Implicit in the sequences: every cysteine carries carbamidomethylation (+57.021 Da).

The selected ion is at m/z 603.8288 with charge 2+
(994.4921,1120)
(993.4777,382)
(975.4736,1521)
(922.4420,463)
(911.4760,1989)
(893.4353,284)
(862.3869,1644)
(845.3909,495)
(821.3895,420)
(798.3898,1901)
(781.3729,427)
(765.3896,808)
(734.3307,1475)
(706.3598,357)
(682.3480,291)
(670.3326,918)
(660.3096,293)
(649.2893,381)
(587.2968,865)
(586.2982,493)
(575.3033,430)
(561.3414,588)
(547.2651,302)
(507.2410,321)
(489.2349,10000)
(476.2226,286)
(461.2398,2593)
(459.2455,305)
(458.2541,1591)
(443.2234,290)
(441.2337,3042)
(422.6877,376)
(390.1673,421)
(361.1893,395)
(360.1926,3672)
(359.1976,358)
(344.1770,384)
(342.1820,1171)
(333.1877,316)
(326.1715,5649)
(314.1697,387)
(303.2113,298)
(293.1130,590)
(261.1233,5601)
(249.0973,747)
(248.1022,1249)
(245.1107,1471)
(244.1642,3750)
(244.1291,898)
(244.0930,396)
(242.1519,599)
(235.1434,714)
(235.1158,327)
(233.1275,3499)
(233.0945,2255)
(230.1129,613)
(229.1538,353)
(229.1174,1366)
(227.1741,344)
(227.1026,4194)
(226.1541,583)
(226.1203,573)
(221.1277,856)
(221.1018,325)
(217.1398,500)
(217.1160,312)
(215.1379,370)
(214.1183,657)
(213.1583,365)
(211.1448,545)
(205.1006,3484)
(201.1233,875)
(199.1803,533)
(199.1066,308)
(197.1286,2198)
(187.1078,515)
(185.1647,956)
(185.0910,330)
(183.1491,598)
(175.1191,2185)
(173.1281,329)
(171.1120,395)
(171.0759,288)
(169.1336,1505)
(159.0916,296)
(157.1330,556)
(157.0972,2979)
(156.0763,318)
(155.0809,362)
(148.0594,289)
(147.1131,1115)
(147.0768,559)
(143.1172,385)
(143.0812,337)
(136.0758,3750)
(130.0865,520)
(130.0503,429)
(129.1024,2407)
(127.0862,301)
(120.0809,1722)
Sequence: IVTQFSDQLR
Certainty: 0.85
Other possibilities: -
Modifications: none
Calculated mass: 1205.6404 Da
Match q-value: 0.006
Protein: ER-derived vesicles protein erv29 (ERV29, A0ABP0DXR7)
Residues: 78-87
Measured neutral mass: 1205.643 Da
Residues whose order the peaks leave open: I1-V2, F5-L9
Ions assigned: 120.0809 F immonium, 175.1191 y(1), 185.1647 a(2), 213.1583 b(2), 489.2349 y(8)-NH3(2+), 765.3896 y(6), 893.4353 y(7), 994.4921 y(8)

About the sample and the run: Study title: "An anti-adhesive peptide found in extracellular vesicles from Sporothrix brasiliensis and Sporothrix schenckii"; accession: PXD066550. The sample was sourced from Sporothrix sp. Cleaved with trypsin. Spectra from Orbitrap Exploris 480, fragmentation method HCD.